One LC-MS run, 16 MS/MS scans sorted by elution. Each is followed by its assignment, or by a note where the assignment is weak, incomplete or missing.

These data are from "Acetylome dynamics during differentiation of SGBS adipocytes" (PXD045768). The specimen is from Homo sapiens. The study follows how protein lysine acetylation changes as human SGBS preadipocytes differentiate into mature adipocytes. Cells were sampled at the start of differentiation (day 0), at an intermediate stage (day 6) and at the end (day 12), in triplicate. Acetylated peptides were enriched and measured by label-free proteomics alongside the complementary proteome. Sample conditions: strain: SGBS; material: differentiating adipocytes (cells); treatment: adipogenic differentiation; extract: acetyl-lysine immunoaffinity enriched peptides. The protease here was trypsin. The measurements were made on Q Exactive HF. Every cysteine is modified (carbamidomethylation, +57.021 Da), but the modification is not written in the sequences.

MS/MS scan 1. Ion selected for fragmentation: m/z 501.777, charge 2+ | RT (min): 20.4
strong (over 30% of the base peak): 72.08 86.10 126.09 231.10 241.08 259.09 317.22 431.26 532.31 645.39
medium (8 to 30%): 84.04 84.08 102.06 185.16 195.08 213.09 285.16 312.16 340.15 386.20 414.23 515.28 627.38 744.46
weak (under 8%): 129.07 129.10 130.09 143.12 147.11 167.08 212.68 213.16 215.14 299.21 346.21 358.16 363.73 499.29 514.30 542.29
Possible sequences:
  EEVLTNK[Acetyl]K (prob. 0.99)
Bonds covered: 6 of 7 | Precursor neutral mass: 1001.539 Da
Annotated peaks: 72.08: imm. V | 84.04: imm. E-H2O | 84.08: imm. K-NH3 | 86.10: imm. L/I | 102.06: a1+ | 126.09: imm. K(ac)-NH3 | 129.10: y1-H2O+ | 130.09: y1-NH3+ | 143.12: imm. K(ac) | 147.11: y1+ | 185.16: internal VL-CO | 213.16: internal VL | 215.14: internal LT | 231.10: a2+ | 241.08: b2-H2O+ | 259.09: b2+ | 285.16: internal NK[Acetyl] | 299.21: y2-H2O+ | 317.22: y2+ | 340.15: b3-H2O+ | 358.16: b3+ | 363.73: y6-H2O++ | 386.20: internal TNK[Acetyl] | 414.23: y3-NH3+ | 431.26: y3+ | 499.29: internal LTNK[Acetyl] | 514.30: y4-H2O+ | 515.28: y4-NH3+ | 532.31: y4+ | 627.38: y5-H2O+ | 645.39: y5+ | 744.46: y6+

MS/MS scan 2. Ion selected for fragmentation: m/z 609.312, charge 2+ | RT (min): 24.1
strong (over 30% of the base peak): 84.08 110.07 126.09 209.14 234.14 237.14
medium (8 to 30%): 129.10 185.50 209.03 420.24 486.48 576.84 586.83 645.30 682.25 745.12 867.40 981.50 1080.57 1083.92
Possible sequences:
  HVDEFK[Acetyl]SVSK (prob. 0.85)
  none of these (prob. 0.15)
Bonds covered: 4 of 9 | Precursor neutral mass: 1216.609 Da
Annotated peaks: 84.08: imm. K-NH3 | 110.07: imm. H | 126.09: imm. K(ac)-NH3 | 129.10: y1-H2O+ | 209.14: a2+ | 234.14: y2+ | 237.14: b2+ | 420.24: y4+ | 867.40: b7-H2O+ | 981.50: y8+ | 1080.57: y9+

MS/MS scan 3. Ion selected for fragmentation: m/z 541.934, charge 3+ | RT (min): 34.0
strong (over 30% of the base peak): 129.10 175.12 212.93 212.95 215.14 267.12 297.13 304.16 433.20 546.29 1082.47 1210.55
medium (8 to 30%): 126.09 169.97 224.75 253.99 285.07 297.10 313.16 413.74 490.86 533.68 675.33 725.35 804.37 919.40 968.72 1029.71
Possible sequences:
  IEK[Acetyl]KYDEELEER picked at isotope +1 (prob. 0.55)
  IEKK[Acetyl]YDEELEER picked at isotope +1 (prob. 0.30)
These differ only in where the modification sits.
Precursor neutral mass: 1622.780 Da (M+1 peak)
Annotated peaks for the first candidate: 126.09: imm. K(ac)-NH3 | 175.12: y1+ | 215.14: a2+ | 304.16: y2+ | 433.20: y3+ | 546.29: y4+ | 675.33: y5+ | 804.37: y6+ | 919.40: y7+ | 1082.47: y8+ | 1210.55: y9+

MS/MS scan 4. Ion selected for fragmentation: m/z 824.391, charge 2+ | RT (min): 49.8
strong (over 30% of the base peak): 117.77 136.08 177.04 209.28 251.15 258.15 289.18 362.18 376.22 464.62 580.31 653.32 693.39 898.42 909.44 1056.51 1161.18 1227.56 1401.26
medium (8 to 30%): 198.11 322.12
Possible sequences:
  SGIYGNFGQANYSAAK (prob. 0.90)
Bonds covered: 7 of 15 | Precursor neutral mass: 1646.767 Da
Annotated peaks: 136.08: imm. Y | 258.15: b3+ | 289.18: y3+ | 376.22: y4+ | 653.32: y6+ | 909.44: y9+ | 1056.51: y10+ | 1227.56: y12+

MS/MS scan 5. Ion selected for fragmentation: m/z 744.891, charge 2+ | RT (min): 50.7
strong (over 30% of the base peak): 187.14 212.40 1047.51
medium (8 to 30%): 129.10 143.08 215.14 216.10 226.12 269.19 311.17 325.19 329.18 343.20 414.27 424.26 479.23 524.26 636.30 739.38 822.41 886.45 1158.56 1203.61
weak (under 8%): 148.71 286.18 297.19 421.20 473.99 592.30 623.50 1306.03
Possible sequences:
  TIAGVPQSVTECVK (prob. 0.90)
Bonds covered: 6 of 13 | Precursor neutral mass: 1487.767 Da
Annotated peaks: 129.10: y1-H2O+ | 187.14: a2+ | 215.14: b2+ | 216.10: internal QS | 226.12: internal PQ | 286.18: b3+ | 325.19: b4-H2O+ | 343.20: b4+ | 424.26: b5-H2O+ | 524.26: y9++ | 636.30: y5+ | 822.41: y7+ | 1047.51: y9+ | 1203.61: y11+

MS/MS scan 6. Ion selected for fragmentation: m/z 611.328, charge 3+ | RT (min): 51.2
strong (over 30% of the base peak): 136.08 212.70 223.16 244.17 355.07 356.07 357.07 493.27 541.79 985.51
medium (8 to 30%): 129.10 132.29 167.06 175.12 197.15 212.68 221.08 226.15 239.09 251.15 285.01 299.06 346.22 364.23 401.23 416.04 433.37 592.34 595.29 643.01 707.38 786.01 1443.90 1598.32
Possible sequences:
  HIIEVGTPPTGNQPFPK (prob. 0.90)
Bonds covered: 7 of 16 | Precursor neutral mass: 1830.962 Da
Annotated peaks: 129.10: y1-H2O+ | 223.16: a2+ | 226.15: y2-H2O+ | 244.17: y2+ | 251.15: b2+ | 346.22: b3-H2O+ | 364.23: b3+ | 493.27: b4+ | 541.79: y10++ | 592.34: b5+ | 985.51: y9+

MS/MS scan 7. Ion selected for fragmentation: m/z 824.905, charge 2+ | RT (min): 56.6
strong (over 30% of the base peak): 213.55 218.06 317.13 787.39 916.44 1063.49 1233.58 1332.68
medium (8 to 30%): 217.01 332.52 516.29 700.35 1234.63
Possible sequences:
  CGVVK[Acetyl]FESPEVAER (prob. 0.90)
Bonds covered: 6 of 13 | Precursor neutral mass: 1647.795 Da
Annotated peaks: 218.06: b2+ | 317.13: b3+ | 700.35: y6+ | 787.39: y7+ | 916.44: y8+ | 1063.49: y9+ | 1332.68: y11+

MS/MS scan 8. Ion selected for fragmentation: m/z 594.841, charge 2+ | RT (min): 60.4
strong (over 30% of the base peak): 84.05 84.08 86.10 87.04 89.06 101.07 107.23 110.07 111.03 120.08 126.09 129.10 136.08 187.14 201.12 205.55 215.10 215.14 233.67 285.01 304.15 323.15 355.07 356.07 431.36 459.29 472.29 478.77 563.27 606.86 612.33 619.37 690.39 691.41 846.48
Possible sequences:
  TLQGVAFPISR (prob. 0.99)
Bonds covered: 5 of 10 | Precursor neutral mass: 1187.667 Da
Annotated peaks: 84.05: imm. Q-NH3 | 86.10: imm. L/I | 101.07: imm. Q | 120.08: imm. F | 187.14: a2+ | 215.14: b2+ | 472.29: y4+ | 478.77: y9-H2O++ | 619.37: y5+ | 690.39: y6+ | 846.48: y8+

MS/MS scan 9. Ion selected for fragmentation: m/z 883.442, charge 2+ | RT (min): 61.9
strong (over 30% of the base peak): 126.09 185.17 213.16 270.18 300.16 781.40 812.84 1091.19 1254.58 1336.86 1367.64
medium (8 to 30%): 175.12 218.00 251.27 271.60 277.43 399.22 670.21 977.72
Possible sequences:
  VLGEIGGTEEYK[Acetyl]ICR (prob. 0.90)
Bonds covered: 6 of 14 | Precursor neutral mass: 1764.869 Da
Annotated peaks: 126.09: imm. K(ac)-NH3 | 175.12: y1+ | 185.17: a2+ | 213.16: b2+ | 270.18: b3+ | 300.16: internal LGE | 399.22: b4+ | 781.40: y5+ | 1254.58: y10+ | 1367.64: y11+

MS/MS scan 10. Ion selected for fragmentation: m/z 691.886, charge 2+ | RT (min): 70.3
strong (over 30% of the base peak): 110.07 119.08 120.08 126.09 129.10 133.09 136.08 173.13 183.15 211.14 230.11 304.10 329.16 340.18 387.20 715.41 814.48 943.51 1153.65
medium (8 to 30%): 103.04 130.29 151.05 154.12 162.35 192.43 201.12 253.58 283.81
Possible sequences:
  TQPLEVLEAVQR (prob. 0.90)
Bonds covered: 4 of 11 | Precursor neutral mass: 1381.757 Da
Annotated peaks: 230.11: b2+ | 340.18: internal PLE | 715.41: y6+ | 814.48: y7+ | 943.51: y8+ | 1153.65: y10+

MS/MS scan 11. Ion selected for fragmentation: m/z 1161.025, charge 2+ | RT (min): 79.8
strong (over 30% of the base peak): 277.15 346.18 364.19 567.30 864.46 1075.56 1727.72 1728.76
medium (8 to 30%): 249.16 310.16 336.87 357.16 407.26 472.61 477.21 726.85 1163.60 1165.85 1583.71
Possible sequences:
  YLSMVGSCCTSPNPTVCFLK (prob. 0.90)
Bonds covered: 7 of 19 | Precursor neutral mass: 2320.035 Da
Annotated peaks: 249.16: a2+ | 277.15: b2+ | 346.18: b3-H2O+ | 364.19: b3+ | 407.26: y3+ | 477.21: b4-H2O+ | 567.30: y4+ | 864.46: y7+ | 1075.56: y9+ | 1583.71: y13+

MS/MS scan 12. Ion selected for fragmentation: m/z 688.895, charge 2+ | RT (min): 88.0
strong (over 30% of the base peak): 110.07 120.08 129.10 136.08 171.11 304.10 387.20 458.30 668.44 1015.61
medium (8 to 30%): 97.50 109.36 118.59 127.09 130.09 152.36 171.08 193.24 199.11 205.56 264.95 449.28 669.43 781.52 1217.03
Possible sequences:
  TPYSFLPLPTIK (prob. 0.90)
Bonds covered: 5 of 11 | Precursor neutral mass: 1375.775 Da
Annotated peaks: 120.08: imm. F | 129.10: y1-H2O+ | 130.09: y1-NH3+ | 136.08: imm. Y | 171.11: a2+ | 199.11: b2+ | 458.30: y4+ | 668.44: y6+ | 781.52: y7+ | 1015.61: y9+

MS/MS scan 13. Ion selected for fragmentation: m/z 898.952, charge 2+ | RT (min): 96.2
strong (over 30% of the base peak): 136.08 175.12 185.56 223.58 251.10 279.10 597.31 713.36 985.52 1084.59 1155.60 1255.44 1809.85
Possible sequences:
  DYLSYAVFQLGDLHR (prob. 0.90)
Bonds covered: 5 of 14 | Precursor neutral mass: 1795.889 Da
Annotated peaks: 136.08: imm. Y | 175.12: y1+ | 251.10: a2+ | 279.10: b2+ | 597.31: y5+ | 985.52: y8+ | 1084.59: y9+

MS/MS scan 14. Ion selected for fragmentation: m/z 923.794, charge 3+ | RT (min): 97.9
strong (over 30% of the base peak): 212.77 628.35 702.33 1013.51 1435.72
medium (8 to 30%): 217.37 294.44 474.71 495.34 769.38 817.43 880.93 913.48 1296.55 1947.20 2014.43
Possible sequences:
  VATPVDWK[Acetyl]DGDSVMVLPTIPEEEAK picked at isotope +1 (prob. 0.60)
  none of these (prob. 0.40)
Precursor neutral mass: 2768.360 Da (M+1 peak)
Annotated peaks: 702.33: y6+ | 769.38: b7+ | 1013.51: y9+

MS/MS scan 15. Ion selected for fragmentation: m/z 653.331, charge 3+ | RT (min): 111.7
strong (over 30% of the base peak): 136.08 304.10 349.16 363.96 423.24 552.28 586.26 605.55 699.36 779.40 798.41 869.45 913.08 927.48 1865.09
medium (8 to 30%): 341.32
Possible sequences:
  DYVHALVAYFNIEFTR (prob. 0.90)
Bonds covered: 6 of 15 | Precursor neutral mass: 1956.971 Da
Annotated peaks: 136.08: imm. Y | 423.24: y3+ | 552.28: y4+ | 586.26: b5+ | 779.40: y6+ | 798.41: b7+ | 869.45: b8+

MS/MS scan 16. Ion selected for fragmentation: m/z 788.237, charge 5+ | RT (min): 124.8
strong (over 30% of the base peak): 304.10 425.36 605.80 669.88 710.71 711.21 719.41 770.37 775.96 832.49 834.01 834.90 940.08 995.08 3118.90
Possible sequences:
  QTSESTNQRVLWWSILQTLILVAIGVWQMRHLK picked at isotope +2 (prob. 0.60)
  none of these (prob. 0.40)
Precursor neutral mass: 3936.149 Da (M+2 peak)
Annotated peaks: 669.88: y11++ | 719.41: y12++ | 775.96: y13++ | 832.49: y14++ | 995.08: y17-NH3++